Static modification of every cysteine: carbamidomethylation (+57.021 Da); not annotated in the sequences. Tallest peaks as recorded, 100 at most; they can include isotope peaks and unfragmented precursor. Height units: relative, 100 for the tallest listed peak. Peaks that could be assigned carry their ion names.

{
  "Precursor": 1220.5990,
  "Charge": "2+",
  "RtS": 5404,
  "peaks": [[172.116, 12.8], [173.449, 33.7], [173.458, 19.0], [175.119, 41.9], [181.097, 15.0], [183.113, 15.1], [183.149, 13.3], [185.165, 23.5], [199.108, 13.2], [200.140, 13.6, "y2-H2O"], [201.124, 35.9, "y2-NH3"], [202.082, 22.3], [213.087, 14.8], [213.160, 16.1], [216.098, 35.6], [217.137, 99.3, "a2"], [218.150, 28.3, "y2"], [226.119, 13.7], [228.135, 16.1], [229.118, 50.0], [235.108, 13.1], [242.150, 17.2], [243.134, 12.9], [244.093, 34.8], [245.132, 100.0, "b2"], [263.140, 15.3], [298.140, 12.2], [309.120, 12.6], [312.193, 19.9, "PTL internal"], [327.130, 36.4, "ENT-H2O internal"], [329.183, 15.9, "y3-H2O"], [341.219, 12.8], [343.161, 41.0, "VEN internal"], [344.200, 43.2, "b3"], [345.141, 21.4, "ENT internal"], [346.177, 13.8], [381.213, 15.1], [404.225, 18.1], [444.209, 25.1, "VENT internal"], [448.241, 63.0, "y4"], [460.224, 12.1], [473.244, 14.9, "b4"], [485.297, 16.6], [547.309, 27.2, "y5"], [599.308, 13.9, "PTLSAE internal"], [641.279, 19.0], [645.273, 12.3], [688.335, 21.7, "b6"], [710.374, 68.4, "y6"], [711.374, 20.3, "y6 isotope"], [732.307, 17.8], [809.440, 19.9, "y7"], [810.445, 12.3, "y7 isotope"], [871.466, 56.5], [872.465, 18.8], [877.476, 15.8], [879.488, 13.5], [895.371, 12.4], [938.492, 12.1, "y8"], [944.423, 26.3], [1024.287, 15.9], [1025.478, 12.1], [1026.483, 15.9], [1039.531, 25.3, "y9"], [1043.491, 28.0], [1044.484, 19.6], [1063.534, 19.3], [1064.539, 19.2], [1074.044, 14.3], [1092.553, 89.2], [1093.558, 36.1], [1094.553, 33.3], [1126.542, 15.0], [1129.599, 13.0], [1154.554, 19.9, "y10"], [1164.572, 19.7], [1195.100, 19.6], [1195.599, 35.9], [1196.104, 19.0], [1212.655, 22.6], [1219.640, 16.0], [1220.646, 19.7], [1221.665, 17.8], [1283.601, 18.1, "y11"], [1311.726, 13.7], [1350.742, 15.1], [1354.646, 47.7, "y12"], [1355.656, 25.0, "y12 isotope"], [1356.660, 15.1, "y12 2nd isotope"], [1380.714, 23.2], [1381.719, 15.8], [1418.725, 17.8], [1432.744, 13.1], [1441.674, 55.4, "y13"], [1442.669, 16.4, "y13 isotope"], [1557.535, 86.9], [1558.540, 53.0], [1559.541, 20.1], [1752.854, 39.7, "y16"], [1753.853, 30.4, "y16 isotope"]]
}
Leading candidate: MIVENTPTLSAEDTEVYVTEAK
Conf.: 99%
Formula: C105H170N24O40S; Calculated monoisotopic mass: 2439.1727 Da; Bonds covered: 15 of 21; Taxon: Fusobacterium nucleatum; Neutral mass: 2439.183 Da

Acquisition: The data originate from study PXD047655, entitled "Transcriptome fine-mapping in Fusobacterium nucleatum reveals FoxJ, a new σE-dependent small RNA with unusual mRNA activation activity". Organism of origin: Fusobacterium nucleatum subsp. nucleatum ATCC 23726. Conditions of this sample: strain: ATCC 23726; material: cells; genome: NZ_CP028109.1. The digestion used trypsin. The measurements used Orbitrap Fusion as the mass spectrometer and HCD for fragmentation.